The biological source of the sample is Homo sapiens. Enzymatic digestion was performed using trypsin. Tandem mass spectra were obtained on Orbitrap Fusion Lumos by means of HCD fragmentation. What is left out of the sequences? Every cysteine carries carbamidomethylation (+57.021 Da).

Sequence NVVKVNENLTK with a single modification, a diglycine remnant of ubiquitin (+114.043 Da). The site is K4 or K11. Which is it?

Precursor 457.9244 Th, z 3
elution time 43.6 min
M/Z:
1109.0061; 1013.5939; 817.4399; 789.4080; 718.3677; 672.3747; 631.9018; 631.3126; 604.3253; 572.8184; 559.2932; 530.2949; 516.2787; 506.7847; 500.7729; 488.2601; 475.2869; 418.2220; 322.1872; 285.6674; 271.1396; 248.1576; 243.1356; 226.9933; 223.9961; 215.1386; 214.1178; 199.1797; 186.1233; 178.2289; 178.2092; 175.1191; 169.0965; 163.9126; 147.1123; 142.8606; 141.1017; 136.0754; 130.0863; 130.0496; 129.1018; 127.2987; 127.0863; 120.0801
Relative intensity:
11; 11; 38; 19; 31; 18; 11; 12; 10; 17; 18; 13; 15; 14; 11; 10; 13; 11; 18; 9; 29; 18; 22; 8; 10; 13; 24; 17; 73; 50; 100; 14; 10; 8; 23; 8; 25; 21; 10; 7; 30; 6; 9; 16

With the modification at K4, the peptide reads NVVK(+114.04)VNENLTK. The ion evidence from y1 at 147.1123, y2 at 248.1576 and y7 at 817.4399 matches a modified K4 and not a modification on K11.

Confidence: secure
Ions assigned: 129.1018 (y1-H2O), 130.0863 (y1-NH3), 147.1123 (y1), 186.1233 (a2), 214.1178 (b2), 248.1576 (y2), 475.2869 (y4), 530.2949 (y8^2), 604.3253 (y5), 718.3677 (y6), 817.4399 (y7)